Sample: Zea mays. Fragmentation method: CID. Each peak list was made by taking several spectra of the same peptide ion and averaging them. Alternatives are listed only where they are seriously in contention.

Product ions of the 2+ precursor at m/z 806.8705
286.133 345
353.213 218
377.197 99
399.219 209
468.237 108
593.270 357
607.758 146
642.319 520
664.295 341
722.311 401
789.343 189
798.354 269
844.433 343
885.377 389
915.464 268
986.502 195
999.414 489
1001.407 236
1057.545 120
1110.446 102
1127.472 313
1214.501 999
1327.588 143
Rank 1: EGVISQNYETDETK
Confidence: 99%
Modifications: none | Matched intensity: 69% | Bond coverage: 8 of 13 | Order not shown by the fragments: E1-V3, T10-D11, E12-K14
Annotated peaks:
| m/z | ion |
|---|---|
| 286.13 | b3 |
| 377.20 | y3 |
| 399.22 | b4 |
| 468.24 | b5-H2O |
| 593.27 | y5 |
| 607.76 | y10^2+ |
| 664.30 | y11^2+ |
| 722.31 | y6 |
| 798.35 | parent-NH3^2+ |
| 885.38 | y7 |
| 999.41 | y8 |
| 1110.45 | y9-NH3 |
| 1127.47 | y9 |
| 1214.50 | y10 |
| 1327.59 | y11 |